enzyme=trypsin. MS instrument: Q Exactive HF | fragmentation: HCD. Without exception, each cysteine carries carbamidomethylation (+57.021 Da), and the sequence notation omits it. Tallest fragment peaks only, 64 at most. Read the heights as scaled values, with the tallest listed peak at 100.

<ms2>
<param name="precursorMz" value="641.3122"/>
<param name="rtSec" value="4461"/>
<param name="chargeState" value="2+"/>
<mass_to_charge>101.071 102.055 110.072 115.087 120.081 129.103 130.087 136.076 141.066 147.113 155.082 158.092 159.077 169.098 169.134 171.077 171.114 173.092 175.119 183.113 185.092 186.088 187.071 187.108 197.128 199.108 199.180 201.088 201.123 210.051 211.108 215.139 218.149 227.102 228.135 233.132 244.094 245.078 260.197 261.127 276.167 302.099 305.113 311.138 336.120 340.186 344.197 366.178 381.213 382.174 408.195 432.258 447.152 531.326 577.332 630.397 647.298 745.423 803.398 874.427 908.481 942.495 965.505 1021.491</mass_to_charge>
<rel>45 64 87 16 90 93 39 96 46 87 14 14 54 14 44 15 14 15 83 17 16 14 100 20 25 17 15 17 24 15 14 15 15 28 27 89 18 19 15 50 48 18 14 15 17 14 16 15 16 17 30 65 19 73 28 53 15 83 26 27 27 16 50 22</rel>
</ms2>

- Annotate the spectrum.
  147.113 y1, 218.149 y2, 647.298 y6, 803.398 y8, 874.427 y9, 1021.491 y10, 261.127 b2, 408.195 b3, 129.103 y1-H2O, 130.087 y1-NH3, 201.123 y2-NH3, 197.128 b2-CH4SO, 344.197 b3-CH4SO, 233.132 a2, 228.135 internal AGV, 101.071 imm. Q, 102.055 imm. E, 120.081 imm. F

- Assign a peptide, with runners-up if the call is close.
  M[Oxidation]LFAGVDQEGAK (confidence 0.99)